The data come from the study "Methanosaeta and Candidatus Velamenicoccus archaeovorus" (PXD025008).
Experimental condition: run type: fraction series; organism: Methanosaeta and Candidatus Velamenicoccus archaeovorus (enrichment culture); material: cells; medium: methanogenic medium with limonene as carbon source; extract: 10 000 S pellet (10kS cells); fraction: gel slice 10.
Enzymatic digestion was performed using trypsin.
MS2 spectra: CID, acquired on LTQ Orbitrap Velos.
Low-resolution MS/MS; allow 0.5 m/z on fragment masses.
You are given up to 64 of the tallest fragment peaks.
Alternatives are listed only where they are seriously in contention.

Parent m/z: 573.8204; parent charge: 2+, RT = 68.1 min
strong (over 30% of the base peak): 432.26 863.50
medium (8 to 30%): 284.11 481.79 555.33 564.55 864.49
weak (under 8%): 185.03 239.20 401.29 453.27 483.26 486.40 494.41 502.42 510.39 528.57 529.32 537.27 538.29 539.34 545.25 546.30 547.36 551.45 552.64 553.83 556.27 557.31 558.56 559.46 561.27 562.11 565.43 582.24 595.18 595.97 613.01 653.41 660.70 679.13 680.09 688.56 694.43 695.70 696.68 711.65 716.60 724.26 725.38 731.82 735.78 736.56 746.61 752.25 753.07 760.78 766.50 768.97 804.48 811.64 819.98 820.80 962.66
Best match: ALVPLAEMFR
Certainty: near certain
Precursor error: -0.4 ppm; Matched intensity: 60%; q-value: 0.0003; Residues the ladder does not order: A1-L2, P4-L5, E7-R10
Ions assigned:
y4	582.24
y5	653.41
y7	863.50
y7^2+	432.26
y8	962.66
y8^2+	481.79
b2	185.03
b3	284.11
y7 isotope	864.49